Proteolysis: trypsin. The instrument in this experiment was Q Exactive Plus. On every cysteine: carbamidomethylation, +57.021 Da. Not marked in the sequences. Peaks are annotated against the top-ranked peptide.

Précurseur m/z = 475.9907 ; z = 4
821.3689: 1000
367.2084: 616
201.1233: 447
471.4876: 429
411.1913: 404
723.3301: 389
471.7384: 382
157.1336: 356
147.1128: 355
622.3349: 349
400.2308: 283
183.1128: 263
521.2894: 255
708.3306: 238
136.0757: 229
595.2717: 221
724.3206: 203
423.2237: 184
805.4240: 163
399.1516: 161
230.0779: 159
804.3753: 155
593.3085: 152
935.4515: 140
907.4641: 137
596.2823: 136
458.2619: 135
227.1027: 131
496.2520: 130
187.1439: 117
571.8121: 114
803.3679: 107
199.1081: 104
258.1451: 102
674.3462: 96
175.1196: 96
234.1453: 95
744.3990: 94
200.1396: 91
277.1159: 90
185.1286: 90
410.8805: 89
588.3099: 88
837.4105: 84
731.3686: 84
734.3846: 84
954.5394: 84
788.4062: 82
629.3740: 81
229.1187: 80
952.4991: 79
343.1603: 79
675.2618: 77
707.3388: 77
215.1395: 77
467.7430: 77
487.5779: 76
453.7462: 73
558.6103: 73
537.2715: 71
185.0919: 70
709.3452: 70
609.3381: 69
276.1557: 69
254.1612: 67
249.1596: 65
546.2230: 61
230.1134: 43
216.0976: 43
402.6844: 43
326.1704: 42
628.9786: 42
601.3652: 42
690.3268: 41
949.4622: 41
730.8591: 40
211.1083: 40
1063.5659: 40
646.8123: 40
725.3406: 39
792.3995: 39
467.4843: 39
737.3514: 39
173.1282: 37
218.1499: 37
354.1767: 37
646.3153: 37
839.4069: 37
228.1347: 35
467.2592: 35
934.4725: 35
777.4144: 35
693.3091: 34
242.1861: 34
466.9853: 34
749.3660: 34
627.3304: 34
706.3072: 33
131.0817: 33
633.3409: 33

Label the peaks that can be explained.
y1 +K (147.11) | y2 +E (276.16) | y3 +F (423.22) | y5 +GD (595.27) | y6 +E (724.32) | y7 +P (821.37) | y7++ (411.19) | y8 +K (949.46) | y11++ +DNL (646.32) | y14++ +RPE (837.41) | y14+++ (558.61) | b2 +QV (228.13) | b7 (839.41) | b8 +L (952.50) | y2-H2O (258.15) | y6-H2O (706.31) | y7-H2O (803.37) | b2-NH3 (211.11) | b3-NH3 (367.21) | b5-NH3 (593.31) | b6-H2O (707.34) | b6-NH3 (708.33) | b6-H2O++ (354.18) | b8-H2O (934.47) | b8-NH3 (935.45) | b8-H2O++ (467.74) | b9-NH3 (1063.57) | b13-H2O++ (730.86) | a2 (200.14) | precursor-H2O++++ (471.49) | precursor-NH3++++ (471.74) | internal PE-CO (199.11) | internal PE (227.10) | internal DN (230.08) | internal LK (242.19) | internal RP (254.16) | internal DNL (343.16) | internal PEGD (399.15) | internal PEGDF (546.22) | internal PEGDFE (675.26) | y11++ iso1 (646.81)

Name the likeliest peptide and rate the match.
QVRPEDNLKPEGDFEK
How sure: very high
Not ruled out: n/a

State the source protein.
Uncharacterized protein (NEZAVI_LOCUS3782, A0A9P0H2R7), residues 3779 to 3794.

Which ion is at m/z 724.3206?
The signal at m/z 724.3206 is annotated y6: the last 6 residues (EGDFEK), charge 1+.